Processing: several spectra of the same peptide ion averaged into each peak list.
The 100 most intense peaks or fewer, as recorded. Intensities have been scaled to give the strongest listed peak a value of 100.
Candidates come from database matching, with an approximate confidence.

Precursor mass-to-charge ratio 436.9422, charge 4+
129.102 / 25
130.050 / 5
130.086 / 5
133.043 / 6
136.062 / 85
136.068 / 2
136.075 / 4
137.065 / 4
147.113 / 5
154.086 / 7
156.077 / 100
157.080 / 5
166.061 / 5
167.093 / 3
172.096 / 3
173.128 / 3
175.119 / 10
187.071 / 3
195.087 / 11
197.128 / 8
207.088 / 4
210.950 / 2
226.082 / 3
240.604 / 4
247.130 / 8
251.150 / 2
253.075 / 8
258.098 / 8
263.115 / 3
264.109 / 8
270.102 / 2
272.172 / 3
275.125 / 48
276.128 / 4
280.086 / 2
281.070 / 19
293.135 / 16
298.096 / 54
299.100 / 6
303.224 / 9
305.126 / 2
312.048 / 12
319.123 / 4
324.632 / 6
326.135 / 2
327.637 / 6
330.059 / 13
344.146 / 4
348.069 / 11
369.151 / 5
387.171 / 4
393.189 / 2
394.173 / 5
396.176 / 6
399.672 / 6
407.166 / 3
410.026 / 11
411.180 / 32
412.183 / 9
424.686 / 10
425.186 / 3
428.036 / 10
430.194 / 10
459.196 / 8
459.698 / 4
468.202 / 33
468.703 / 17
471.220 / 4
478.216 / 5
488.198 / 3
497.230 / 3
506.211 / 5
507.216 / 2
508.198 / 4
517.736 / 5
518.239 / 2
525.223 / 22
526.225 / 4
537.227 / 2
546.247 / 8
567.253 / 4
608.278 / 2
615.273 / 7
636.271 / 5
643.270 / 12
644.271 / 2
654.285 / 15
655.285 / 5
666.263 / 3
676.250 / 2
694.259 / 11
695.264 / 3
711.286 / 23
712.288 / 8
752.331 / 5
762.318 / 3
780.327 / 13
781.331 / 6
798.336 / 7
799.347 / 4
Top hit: C[+57.0215]HLNEGVSGHSHHHH
Conf.: high, 99%
Calculated monoisotopic mass: 1743.7397 Da
Share of listed intensity explained: 53%
Annotation:
133.043: a1
156.077: y1
157.080: y1 iso1
167.093: internal-GH-CO
187.071: internal-EG
195.087: internal-GH
251.150: internal-HL
263.115: b4++
270.102: a2
275.125: y2-H2O
276.128: y2-H2O iso1
280.086: b2-H2O
293.135: y2
298.096: b2
299.100: b2 iso1
319.123: b5-NH3++
327.637: b5++
369.151: internal-SGHS
387.171: y6-H2O++
396.176: y6++
411.180: b3
412.183: y3-H2O
424.686: y7++
425.186: y7++ iso1
430.194: y3
459.196: y8-H2O++
459.698: y8-H2O++ iso1
468.202: y8++
468.703: y8++ iso1
497.230: a4
508.198: b4-NH3
517.736: y9++
518.239: y9++ iso1
525.223: b4
526.225: b4 iso1
537.227: b10-H2O++
567.253: y4
694.259: b6-NH3
695.264: b6-NH3 iso1
711.286: b6
712.288: b6 iso1

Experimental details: In terms of species, the sample is from Escherichia coli. Spectra were acquired by HCD fragmentation.